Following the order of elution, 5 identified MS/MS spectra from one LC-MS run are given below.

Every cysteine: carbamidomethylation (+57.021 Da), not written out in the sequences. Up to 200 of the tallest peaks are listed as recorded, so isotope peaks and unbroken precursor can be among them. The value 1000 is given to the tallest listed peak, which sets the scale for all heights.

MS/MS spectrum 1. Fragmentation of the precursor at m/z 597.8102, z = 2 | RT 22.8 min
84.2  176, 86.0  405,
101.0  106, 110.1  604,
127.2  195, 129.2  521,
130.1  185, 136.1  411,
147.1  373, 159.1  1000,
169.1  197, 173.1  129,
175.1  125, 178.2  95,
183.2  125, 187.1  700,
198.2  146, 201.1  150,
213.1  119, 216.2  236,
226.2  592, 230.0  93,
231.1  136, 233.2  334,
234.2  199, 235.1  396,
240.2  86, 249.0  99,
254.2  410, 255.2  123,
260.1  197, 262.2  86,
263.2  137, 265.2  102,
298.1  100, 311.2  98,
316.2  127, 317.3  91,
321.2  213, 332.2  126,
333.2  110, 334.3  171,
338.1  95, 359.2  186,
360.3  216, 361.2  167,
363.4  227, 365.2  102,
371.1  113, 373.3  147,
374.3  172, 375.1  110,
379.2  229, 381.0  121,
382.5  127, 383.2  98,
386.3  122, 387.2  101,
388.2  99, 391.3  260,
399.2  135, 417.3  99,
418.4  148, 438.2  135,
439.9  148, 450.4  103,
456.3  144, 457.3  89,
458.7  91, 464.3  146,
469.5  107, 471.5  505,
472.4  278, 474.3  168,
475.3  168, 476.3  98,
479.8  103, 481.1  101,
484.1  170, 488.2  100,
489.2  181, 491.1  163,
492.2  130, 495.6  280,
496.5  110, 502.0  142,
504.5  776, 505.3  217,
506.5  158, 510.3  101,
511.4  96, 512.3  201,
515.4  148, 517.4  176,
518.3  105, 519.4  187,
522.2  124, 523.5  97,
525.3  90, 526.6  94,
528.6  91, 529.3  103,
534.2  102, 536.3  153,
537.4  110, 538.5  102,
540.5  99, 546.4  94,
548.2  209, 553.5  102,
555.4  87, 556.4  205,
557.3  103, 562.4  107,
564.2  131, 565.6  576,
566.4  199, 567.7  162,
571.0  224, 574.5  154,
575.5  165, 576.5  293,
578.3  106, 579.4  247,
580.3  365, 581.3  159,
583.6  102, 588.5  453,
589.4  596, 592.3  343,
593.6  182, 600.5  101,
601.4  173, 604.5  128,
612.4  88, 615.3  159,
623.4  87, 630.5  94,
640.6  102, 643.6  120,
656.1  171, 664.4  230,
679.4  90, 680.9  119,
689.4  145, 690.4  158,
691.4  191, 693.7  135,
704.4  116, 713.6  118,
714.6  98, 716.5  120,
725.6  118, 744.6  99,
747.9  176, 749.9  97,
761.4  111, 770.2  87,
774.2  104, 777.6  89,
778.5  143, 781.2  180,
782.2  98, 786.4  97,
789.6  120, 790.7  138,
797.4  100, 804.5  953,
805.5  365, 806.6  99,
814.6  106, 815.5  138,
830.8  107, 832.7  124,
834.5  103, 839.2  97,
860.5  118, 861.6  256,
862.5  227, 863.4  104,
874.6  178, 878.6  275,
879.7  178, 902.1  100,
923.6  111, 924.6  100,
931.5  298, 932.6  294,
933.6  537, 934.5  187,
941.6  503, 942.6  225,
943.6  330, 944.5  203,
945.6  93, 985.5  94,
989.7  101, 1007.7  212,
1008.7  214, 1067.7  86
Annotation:
86.0	Imm-L/I
129.2	y1-H2O
147.1	y1
159.1	a2
169.1	b2-H2O
187.1	b2
216.2	a3 or y2-H2O
226.2	b3-H2O
321.2	y3
588.5	prec-H2O(2+)
592.3	y5
691.4	y6
804.5	y7
805.5	y7 iso1
Sequence: EGGFIVRDSSK
Match probability: 0.99
Elemental formula: C51H83N15O18; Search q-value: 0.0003

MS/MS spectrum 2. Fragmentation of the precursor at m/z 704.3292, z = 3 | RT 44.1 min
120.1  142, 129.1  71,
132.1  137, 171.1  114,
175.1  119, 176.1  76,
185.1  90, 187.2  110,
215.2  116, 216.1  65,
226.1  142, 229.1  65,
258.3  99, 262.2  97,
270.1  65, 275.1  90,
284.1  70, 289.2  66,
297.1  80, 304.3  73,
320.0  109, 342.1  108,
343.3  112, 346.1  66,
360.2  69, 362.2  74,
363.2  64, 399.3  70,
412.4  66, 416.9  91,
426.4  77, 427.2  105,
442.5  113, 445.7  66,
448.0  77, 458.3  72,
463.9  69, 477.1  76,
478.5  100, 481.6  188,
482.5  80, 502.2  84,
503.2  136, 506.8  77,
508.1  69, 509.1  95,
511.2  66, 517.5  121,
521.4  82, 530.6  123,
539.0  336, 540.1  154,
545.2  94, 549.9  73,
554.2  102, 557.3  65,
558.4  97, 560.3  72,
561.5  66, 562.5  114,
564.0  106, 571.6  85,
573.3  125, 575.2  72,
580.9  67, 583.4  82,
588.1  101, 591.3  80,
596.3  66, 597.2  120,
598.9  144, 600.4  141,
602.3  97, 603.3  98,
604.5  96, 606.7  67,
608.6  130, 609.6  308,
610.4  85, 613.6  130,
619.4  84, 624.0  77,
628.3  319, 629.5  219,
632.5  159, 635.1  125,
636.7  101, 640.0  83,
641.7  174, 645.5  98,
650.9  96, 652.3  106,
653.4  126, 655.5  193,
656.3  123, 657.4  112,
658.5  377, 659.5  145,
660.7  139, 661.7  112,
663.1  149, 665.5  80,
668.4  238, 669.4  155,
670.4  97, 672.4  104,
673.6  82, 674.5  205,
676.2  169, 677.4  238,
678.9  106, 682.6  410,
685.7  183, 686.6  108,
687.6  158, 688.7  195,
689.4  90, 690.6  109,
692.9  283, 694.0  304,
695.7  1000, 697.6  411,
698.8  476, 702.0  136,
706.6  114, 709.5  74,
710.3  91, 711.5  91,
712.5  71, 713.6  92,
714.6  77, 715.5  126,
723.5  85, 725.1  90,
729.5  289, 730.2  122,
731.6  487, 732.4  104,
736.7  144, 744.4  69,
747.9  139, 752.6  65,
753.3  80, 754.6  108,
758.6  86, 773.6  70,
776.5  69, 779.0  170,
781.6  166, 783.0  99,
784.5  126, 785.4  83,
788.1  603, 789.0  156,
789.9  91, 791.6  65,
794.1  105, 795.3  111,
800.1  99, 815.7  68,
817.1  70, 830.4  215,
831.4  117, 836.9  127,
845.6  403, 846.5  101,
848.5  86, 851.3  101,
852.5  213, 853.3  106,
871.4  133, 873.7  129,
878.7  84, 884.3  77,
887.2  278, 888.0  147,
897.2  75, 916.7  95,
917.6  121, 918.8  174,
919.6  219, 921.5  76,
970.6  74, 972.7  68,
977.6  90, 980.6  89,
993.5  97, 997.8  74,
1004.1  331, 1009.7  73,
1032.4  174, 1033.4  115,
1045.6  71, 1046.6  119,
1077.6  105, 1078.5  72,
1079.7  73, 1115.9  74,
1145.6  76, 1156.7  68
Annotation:
120.1	Imm-F
175.1	y1
320.0	b3
343.3	y3
458.3	y4
517.5	b10(2+)
628.3	y6
668.4	y12(2+)
698.8	prec-H2O(3+)
729.5	y7
752.6	y14(2+)
830.4	y8
831.4	y8 iso1
977.6	y9
Sequence: GDM(+15.99)SSNPAKETFTTGLDAPR
Match probability: 0.95
Elemental formula: C87H139N25O34S; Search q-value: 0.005

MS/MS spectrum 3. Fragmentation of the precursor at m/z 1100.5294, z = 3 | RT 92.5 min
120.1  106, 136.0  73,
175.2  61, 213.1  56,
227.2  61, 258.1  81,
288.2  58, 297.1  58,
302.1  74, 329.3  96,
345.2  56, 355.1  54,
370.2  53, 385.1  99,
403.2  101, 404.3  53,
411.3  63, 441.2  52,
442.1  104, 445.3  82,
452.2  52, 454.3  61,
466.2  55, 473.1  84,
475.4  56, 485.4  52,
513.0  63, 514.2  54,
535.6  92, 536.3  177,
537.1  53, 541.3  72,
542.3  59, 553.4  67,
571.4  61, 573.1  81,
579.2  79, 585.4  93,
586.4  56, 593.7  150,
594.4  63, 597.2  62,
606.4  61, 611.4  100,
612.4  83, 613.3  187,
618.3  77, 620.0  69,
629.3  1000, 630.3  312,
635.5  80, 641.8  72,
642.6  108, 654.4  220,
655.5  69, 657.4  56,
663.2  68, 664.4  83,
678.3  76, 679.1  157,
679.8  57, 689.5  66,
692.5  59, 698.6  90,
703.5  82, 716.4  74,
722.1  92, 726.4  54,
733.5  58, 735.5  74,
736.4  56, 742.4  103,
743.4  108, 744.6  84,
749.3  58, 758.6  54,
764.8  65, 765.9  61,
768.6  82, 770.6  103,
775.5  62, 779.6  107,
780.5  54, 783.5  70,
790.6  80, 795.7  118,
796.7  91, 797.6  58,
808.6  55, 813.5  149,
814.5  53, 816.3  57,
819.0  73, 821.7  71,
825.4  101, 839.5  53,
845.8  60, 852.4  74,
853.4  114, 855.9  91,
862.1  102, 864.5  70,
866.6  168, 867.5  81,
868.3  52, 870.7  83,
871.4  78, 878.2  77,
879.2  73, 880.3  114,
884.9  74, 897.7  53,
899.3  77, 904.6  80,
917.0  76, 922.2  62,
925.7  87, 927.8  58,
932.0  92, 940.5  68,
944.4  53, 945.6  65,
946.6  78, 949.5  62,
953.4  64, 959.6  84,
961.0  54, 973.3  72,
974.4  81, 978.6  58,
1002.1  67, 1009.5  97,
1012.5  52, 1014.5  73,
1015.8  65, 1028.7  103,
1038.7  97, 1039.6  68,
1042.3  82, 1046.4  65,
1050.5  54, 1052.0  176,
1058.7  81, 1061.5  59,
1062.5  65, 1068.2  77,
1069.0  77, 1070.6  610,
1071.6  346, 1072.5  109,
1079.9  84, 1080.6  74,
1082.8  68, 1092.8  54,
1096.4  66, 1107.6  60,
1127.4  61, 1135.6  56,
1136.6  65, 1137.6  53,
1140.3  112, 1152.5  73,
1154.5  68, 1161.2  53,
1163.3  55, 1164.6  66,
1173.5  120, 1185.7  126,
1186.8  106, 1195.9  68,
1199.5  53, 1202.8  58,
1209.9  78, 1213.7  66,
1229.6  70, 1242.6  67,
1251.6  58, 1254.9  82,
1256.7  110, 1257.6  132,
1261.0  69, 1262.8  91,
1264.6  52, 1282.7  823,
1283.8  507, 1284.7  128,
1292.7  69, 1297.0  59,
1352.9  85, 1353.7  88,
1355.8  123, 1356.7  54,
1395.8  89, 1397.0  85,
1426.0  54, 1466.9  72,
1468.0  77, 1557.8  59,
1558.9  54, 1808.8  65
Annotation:
120.1	Imm-F
329.3	b3
403.2	y3
585.4	a5
593.7	b11(2+) or y10(2+)
611.4	y5-H2O
613.3	b5
629.3	y5
630.3	y5 iso1
698.6	y12(2+)
722.1	b14(2+)
742.4	y6
770.6	b15-H2O(2+)
779.6	b15(2+)
813.5	y7
814.5	y7 iso1
866.6	b8
867.5	b8 iso1
870.7	b17-H2O(2+)
1009.5	b19(2+)
1038.7	b10
1039.6	b10 iso1
1070.6	y9
1071.6	y9 iso1
1185.7	y10 or b11
1256.7	b12
1264.6	y11-H2O
1282.7	y11
1283.8	y11 iso1
1355.8	b13
1356.7	b13 iso1
1395.8	y12
1557.8	b15
1558.9	b15 iso1
Sequence: SQIHM(+15.99)PGVGDFAVSDISFLPDPCALPEQQK
Match probability: 0.99
Elemental formula: C145H223N37O47S2; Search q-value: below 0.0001

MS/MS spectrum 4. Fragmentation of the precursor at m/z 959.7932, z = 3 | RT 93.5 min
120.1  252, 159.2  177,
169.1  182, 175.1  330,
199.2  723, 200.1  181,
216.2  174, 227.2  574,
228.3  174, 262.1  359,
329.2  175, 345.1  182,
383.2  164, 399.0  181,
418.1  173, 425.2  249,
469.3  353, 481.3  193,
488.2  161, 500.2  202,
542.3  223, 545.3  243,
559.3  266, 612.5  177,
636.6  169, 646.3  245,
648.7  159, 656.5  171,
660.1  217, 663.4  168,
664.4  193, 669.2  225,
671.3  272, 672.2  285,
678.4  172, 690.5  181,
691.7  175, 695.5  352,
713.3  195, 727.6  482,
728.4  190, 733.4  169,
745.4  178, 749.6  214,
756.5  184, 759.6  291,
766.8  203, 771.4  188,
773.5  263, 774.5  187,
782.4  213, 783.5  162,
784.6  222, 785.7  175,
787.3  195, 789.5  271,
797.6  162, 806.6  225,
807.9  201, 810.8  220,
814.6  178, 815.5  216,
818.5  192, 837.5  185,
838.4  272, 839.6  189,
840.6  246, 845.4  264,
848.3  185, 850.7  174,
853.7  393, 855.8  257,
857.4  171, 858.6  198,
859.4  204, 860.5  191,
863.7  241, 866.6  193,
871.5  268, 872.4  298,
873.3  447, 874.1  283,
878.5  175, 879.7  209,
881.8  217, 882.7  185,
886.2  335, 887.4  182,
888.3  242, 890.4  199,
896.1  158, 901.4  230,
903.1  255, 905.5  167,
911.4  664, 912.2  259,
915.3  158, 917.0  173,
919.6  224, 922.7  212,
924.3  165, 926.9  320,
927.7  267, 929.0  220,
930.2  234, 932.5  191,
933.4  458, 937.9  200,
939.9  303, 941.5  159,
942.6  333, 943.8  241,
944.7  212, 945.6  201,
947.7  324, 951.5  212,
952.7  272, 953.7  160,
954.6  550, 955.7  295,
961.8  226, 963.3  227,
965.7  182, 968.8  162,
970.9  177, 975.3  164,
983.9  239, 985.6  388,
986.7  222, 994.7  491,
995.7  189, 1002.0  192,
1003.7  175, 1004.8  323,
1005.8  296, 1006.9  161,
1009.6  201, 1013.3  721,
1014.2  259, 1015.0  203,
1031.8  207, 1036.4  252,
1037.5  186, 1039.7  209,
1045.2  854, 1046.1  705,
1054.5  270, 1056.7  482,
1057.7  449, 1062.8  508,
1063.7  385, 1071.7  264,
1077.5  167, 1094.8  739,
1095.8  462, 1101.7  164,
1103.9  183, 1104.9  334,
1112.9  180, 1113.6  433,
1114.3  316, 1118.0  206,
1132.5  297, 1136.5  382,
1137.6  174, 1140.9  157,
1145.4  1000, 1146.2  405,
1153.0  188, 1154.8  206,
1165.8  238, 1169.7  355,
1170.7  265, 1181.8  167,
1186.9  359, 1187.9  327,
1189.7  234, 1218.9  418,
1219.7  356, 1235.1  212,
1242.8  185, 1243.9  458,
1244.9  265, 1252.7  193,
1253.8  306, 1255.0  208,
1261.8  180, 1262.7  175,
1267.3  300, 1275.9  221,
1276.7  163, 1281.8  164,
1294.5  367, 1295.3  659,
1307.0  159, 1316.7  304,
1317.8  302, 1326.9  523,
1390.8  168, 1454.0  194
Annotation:
120.1	Imm-F
175.1	y1
199.2	a2
227.2	b2
469.3	y3
671.3	y5
690.5	b6
727.6	y12(2+)
784.6	y6
789.5	b7
871.5	y7
873.3	y14(2+)
911.4	b15(2+)
985.6	y8
986.7	y8 iso1
994.7	y16(2+)
1045.2	y17(2+)
1056.7	y9
1094.8	y18(2+)
1145.4	y19(2+)
1169.7	y10
1170.7	y10 iso1
1218.9	y20(2+)
1275.9	y21(2+)
1316.7	y11
1317.8	y11 iso1
Sequence: LLTNM(+15.99)TVTNEYQHM(+15.99)LANSISDFFR
Match probability: 0.99
Elemental formula: C125H193N33O41S2; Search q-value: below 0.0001

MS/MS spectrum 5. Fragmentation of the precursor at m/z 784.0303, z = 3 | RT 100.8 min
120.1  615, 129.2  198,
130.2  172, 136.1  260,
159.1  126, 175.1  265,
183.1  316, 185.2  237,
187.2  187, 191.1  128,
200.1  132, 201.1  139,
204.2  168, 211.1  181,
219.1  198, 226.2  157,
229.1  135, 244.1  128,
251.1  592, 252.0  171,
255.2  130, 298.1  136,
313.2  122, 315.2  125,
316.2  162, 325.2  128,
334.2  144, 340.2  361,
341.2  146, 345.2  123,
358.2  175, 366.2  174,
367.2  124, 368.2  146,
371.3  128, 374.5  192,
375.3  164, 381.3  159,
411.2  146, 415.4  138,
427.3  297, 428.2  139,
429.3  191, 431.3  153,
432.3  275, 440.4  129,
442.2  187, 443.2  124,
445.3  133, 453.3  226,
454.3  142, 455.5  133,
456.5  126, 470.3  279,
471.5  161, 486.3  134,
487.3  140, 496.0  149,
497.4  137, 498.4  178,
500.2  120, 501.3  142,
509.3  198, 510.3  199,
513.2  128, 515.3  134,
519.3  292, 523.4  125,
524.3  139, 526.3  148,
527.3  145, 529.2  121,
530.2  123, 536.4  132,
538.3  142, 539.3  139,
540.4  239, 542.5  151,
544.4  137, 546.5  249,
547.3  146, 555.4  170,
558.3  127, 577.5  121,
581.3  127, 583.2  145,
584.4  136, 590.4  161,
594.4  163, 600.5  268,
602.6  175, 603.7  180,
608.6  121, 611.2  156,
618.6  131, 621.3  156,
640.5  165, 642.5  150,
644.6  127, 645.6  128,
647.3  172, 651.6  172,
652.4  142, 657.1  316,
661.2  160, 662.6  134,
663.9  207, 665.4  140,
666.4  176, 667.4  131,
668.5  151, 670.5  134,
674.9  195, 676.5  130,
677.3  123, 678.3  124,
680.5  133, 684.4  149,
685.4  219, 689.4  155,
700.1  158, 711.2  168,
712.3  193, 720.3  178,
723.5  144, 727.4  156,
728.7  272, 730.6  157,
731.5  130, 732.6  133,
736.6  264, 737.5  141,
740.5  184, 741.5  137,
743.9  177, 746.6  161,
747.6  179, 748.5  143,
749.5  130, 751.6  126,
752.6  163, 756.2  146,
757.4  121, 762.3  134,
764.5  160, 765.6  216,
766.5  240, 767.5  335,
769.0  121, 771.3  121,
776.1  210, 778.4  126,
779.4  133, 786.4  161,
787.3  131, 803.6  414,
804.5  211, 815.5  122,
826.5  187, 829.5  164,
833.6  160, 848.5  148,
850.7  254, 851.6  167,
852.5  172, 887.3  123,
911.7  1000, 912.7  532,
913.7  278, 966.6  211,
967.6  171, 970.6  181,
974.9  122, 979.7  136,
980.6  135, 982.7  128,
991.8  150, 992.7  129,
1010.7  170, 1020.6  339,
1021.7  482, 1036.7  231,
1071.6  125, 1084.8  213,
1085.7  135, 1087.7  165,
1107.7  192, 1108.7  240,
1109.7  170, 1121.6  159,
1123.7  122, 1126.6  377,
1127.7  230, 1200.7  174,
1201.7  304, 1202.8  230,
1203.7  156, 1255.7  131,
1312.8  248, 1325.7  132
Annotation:
120.1	Imm-F
136.1	Imm-Y
204.2	y2
251.1	a2
432.3	y4
519.3	y5
746.6	y7
803.6	y8
804.5	y8 iso1
966.6	y9
1036.7	y18(2+)
1126.6	y10
1127.7	y10 iso1
1325.7	y12
Sequence: DYPLELFM(+15.99)AQCYGNISDLGK
Match probability: 0.99
Elemental formula: C104H156N24O34S2; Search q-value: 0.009

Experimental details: Cleaved with trypsin. Note that the instrument was Orbitrap Eclipse. Fragment masses are of low resolution, good to about 0.5 m/z.